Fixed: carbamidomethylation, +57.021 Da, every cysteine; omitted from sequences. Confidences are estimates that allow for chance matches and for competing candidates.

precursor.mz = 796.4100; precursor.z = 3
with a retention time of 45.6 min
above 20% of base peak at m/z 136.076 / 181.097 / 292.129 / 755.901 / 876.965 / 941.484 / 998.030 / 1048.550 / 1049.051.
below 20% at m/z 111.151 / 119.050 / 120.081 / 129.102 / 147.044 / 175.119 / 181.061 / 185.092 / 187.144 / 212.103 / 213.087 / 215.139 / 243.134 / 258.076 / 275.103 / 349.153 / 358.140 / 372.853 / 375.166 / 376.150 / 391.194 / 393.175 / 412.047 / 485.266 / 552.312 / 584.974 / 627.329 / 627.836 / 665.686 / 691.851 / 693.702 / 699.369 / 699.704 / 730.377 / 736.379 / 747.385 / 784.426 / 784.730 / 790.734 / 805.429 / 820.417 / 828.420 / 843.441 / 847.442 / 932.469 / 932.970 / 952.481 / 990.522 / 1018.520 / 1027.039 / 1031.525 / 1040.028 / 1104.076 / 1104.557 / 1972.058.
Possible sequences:
- YQTLELEKEFHFNRYLTR [99%]
PTMs: none
Monoisotopic mass: 2386.2070 Da
Precursor error: +0.5 ppm
Order not fixed by the main ion series: Y1-Q2, F10-H11, F12-R14, Y15-T17
Peak annotations:
  120.081 Imm-F
  136.076 Imm-Y
  175.119 y1
  187.144 internal TL-CO
  215.139 internal TL
  243.134 internal LE
  275.103 b2-NH3
  292.129 b2
  375.166 b3-H2O
  376.150 b3-NH3
  393.175 b3
  485.266 y7^2+
  552.312 y4
  627.329 y9^2+
  627.836 y9^2+ iso1
  665.686 y15^3+
  691.851 y10^2+
  699.369 y16^3+
  730.377 b6-H2O
  747.385 y11-NH3^2+
  755.901 y11^2+
  790.734 p-NH3^3+
  805.429 y6-NH3
  820.417 y12^2+
  876.965 y13^2+
  932.469 y14-H2O^2+
  932.970 y14-NH3^2+
  941.484 y14^2+
  998.030 y15^2+
  1040.028 y16-NH3^2+
  1048.550 y16^2+
  1049.051 y16^2+ iso1
  1104.076 y17-NH3^2+

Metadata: The sample comes from Homo sapiens. Digest: trypsin. The fragments were produced by HCD.